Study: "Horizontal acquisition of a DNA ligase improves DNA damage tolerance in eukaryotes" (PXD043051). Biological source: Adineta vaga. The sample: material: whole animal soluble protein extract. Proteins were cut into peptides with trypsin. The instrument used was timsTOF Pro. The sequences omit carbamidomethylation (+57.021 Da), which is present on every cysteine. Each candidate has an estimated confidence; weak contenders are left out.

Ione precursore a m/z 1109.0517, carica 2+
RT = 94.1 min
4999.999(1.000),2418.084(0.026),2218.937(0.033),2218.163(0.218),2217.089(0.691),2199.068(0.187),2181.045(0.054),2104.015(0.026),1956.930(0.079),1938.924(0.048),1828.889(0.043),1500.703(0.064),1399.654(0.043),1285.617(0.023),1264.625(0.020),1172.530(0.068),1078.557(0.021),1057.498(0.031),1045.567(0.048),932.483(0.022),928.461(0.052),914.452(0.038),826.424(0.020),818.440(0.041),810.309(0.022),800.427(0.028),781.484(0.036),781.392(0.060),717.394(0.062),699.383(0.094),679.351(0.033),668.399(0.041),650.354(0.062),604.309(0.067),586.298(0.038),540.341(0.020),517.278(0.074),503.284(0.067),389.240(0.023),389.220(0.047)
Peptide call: LFQQSITNLDEFMFNIEK (high)
Modified residues: none
Molecular formula: C101H153N23O31S
Monoisotopic mass: 2216.0824 Da
Backbone bonds with an ion: 15 of 17
Neutral mass: 2216.089 Da
Order not fixed by the main ion series: I16-K18
Fragment annotation: 389.220 b3, 389.240 y3, 503.284 y4, 517.278 b4, 586.298 b5-H2O, 604.309 b5, 650.354 y5, 699.383 b6-H2O, 717.394 b6, 781.392 y6, 800.427 b7-H2O, 818.440 b7, 928.461 y7, 932.483 b8, 1045.567 b9, 1057.498 y8, 1172.530 y9, 1285.617 y10, 1399.654 y11, 1500.703 y12, 1938.924 y16-H2O, 1956.930 y16, 2104.015 y17, 2217.089 parent